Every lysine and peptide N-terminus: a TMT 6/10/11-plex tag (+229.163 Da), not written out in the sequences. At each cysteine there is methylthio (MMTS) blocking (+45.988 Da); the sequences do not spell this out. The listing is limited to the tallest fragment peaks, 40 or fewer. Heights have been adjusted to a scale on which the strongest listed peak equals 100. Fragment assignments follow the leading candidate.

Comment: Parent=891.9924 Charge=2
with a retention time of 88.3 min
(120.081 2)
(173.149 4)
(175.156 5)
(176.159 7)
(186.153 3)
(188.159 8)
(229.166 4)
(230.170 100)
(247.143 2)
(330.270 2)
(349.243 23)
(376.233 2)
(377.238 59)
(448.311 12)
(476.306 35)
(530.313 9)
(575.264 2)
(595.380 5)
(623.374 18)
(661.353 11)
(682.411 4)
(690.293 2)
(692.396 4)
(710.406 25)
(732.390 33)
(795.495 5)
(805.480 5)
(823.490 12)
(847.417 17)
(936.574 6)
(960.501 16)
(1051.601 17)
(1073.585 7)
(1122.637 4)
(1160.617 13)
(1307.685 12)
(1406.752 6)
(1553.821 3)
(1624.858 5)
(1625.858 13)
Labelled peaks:
* 230.170 = tag ion
* 377.238 = b1
* 476.306 = b2
* 732.390 = y5
* 710.406 = b4
* 349.243 = a1
* 623.374 = b3
* 847.417 = y6
* 1051.601 = b7
* 960.501 = y7
* 1160.617 = y9
* 448.311 = a2
* 1307.685 = y10
* 823.490 = b5
* 661.353 = y4
* 530.313 = y3
* 1073.585 = y8
* 936.574 = b6
* 1406.752 = y11
* 795.495 = a5
* 595.380 = a3
* 805.480 = b5-H2O
* 692.396 = b4-H2O
* 1122.637 = b8
* 682.411 = a4
* 120.081 = immonium F
* 247.143 = int(VF)
What it could be:
1. FVFSLLDAMN(-17.03)GK	0.40
2. other	0.60
Neutral mass: 1781.970 Da

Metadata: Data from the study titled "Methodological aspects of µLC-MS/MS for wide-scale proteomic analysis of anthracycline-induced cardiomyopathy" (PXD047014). In terms of species, the sample is from Oryctolagus cuniculus. Conditions of this sample: strain: New Zealand White; material: left ventricular myocardium; tmt channels: daunorubicin-treated and saline control, 3 animals each. For digestion, trypsin was used. MS2 spectra: HCD, acquired on Q Exactive.